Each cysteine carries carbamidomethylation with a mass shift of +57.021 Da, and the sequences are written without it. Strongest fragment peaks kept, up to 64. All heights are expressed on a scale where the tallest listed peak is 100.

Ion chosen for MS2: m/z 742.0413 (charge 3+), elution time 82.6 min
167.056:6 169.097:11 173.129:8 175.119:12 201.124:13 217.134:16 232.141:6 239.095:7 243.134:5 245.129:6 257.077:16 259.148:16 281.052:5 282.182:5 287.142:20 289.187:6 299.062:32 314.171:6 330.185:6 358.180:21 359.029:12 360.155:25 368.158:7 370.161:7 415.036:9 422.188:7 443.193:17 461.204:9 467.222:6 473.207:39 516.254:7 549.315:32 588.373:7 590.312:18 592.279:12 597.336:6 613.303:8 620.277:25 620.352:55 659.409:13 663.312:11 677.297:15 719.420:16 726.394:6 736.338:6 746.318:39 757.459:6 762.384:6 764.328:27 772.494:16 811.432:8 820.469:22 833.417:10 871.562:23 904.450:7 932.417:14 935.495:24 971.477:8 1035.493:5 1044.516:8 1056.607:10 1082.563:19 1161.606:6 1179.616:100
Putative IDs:
1) (+26)-M(ox)LADFGSPALPFDTVAGFIGR: 90%
Theoretical neutral mass: 2223.1034 Da | Precursor mass error: -0.6 ppm | Matched intensity: 68% | Backbone bonds with an ion: 16 of 20 | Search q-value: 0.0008 | Measured neutral mass: 2223.102 Da | Residues whose order the peaks leave open: M1-L2, P8-A9, G17-I19
Fragment assignments: 169.097 -> int PA, 173.129 -> int TV-CO, 175.119 -> y1+, 201.124 -> int TV, 217.134 -> int PF-CO, 232.141 -> y2+, 245.129 -> int PF, 259.148 -> a2+, 282.182 -> int PAL, 287.142 -> b2+, 330.185 -> a3+, 358.180 -> b3+, 360.155 -> int PFD, 461.204 -> int PFDT, 473.207 -> b4+, 549.315 -> y5+, 590.312 -> y11++, 592.279 -> a5+, 613.303 -> b6-CH4SO+, 620.277 -> b5+, 620.352 -> y6+, 677.297 -> b6+, 719.420 -> y7+, 736.338 -> a7+, 746.318 -> b7-H2O+, 764.328 -> b7+, 820.469 -> y8+, 932.417 -> b9+, 935.495 -> y9+, 1082.563 -> y10+, 1161.606 -> y11-H2O+, 1179.616 -> y11+

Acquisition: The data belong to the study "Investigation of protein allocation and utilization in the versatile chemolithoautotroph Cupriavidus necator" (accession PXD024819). In terms of species, the sample is from Cupriavidus necator H16. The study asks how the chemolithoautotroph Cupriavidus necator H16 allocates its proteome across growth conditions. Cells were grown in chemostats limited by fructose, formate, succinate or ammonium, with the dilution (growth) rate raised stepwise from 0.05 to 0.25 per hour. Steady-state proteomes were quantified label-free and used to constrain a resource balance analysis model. Experimental condition: strain: H16 (DSM 428); genome: GCA_000009285.2; material: whole cells; setting: chemostat steady state; medium: minimal medium, ammonium limitation (fructose carbon source); dilution rate: 0.25 per hour. Digestion protease: trypsin. Instrument: Q Exactive HF; fragmentation: HCD.